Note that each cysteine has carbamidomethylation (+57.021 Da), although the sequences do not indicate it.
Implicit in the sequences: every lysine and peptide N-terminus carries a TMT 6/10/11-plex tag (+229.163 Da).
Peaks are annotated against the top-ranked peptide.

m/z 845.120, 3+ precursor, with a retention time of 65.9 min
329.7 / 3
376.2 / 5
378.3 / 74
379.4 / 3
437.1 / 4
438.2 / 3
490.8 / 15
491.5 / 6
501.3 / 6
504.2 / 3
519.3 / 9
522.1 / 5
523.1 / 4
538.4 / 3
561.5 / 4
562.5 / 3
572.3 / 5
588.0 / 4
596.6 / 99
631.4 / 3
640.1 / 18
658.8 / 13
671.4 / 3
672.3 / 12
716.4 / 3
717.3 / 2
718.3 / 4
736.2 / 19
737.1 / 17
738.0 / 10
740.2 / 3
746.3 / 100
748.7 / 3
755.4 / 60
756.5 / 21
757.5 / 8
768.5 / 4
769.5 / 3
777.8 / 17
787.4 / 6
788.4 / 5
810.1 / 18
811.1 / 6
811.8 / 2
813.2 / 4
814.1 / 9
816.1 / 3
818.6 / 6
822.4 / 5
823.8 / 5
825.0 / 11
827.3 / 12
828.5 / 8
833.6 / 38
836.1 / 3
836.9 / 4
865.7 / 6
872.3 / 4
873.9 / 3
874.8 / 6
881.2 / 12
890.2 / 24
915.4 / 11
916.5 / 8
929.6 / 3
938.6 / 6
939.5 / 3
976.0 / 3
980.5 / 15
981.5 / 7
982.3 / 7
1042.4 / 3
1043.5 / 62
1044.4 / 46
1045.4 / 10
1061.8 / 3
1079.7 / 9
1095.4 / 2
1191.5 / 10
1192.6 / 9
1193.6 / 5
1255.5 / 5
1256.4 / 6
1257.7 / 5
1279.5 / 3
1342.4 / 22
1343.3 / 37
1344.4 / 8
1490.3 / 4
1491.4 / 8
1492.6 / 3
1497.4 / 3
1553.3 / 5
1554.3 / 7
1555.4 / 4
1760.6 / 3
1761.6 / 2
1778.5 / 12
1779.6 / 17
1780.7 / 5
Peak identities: 376.2 -> y1, 504.2 -> y2, 755.4 -> y5, 378.3 -> y5^2, 980.5 -> y7, 490.8 -> y7^2, 519.3 -> y8^2, 1191.5 -> y10, 596.6 -> y10^2, 640.1 -> y11^2, 746.3 -> y13^2, 810.1 -> y14^2, 873.9 -> y15^2, 501.3 -> b3, 572.3 -> b4, 716.4 -> b6, 787.4 -> b7, 915.4 -> b8, 1043.5 -> b9, 1255.5 -> b11, 1342.4 -> b12, 672.3 -> b12^2, 777.8 -> b15^2, 890.2 -> b17^2, 1079.7 -> b21^2, 881.2 -> b17-H2O^2, 756.5 -> y5 isotope, 916.5 -> b8 isotope, 1044.4 -> b9 isotope, 1192.6 -> y10 isotope
Top hit: SLAASGAQQPDSPGGPQPPGQK, 0.99
Mods: only the fixed ones
Formula: C103[13C]8H179N29[15N]2O36
Monoisotopic mass: 2532.3338 Da
Share of listed intensity explained: 61%
Protein match: Intracellular hyaluronan-binding protein 4 (Habp4, Q9JKS5)
Position in protein: 97-118
Observed mass: 2532.338 Da

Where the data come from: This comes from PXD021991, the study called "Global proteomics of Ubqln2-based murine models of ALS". The study covers Homo sapiens and Mus musculus. Sample conditions: material: hippocampus; tmt channels: Ubqln2 knockout and wild type littermates mixed; method: TMT10-plex SPS-MS3, Orbitrap Fusion; fraction: 4. Digestion: trypsin. Fragmentation: CID. Fragments were measured at unit resolution, so match them within 0.5 m/z.